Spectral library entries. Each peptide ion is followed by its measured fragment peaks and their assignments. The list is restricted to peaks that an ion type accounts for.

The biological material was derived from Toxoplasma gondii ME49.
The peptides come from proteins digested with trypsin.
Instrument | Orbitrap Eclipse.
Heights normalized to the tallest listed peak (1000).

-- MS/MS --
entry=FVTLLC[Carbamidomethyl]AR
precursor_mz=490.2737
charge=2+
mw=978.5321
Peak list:
86.10 : 179 = imm. L/I, 120.08 : 643 = imm. F, 175.12 : 161 = y1, 187.14 : 108 = internal TL-CO, 215.14 : 60 = internal TL
219.15 : 514 = a2, 229.13 : 33 = b2-H2O, 247.14 : 107 = b2, 328.22 : 36 = internal TLL, 330.18 : 54 = b3-H2O
348.20 : 34 = b3, 389.16 : 47 = y3-NH3, 406.19 : 117 = y3, 502.25 : 32 = y4-NH3, 519.27 : 312 = y4
632.36 : 211 = y5, 716.38 : 31 = b6-H2O, 733.40 : 1000 = y6, 832.47 : 57 = y7
Confidence: 0.99